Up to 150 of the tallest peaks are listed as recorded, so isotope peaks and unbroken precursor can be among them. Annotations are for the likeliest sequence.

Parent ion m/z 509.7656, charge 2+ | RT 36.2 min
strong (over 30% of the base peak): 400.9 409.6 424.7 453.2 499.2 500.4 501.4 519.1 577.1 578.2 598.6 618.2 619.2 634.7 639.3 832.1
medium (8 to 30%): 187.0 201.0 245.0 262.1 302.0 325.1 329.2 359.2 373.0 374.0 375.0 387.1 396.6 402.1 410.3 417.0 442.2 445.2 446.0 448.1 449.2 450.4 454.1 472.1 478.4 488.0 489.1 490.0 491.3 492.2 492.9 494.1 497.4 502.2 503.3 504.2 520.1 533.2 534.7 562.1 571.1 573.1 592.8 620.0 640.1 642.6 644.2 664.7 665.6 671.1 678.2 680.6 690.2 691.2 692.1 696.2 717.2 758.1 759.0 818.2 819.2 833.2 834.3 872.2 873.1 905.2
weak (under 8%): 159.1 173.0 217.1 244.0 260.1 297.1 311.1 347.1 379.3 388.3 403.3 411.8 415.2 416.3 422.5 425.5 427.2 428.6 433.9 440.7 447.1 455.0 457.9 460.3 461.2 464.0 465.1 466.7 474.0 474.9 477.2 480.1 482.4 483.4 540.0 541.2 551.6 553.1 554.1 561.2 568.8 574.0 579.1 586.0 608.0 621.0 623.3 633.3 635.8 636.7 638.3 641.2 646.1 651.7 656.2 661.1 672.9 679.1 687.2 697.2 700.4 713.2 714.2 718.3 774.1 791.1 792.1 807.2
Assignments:
m/z 187.0: b2+
m/z 302.0: b3+
m/z 359.2: y3+ or y6++
m/z 400.9: b4+
m/z 402.1: b4+ 13C
m/z 500.4: prec-H2O++
m/z 519.1: y4+
m/z 520.1: y4+ 13C
m/z 618.2: y5+
m/z 717.2: y6+
m/z 718.3: y6+ 13C
m/z 759.0: b7+
m/z 832.1: y7+
m/z 833.2: y7+ 13C
m/z 872.2: b8+
m/z 873.1: b8+ 13C
ID: GEDVVC(cam)VIK - confident
Modifications: carbamidomethylation on C6 | Chemical formula: C43H75N11O15S | Precursor error: +0.2 ppm | Explained intensity: 22% | Bond coverage: 6 of 8 | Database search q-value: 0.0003 | Measured neutral mass: 1017.517 Da

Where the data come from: Protease: trypsin. Ions fragmented via CID. Expect fragment mass errors of up to 0.5 m/z.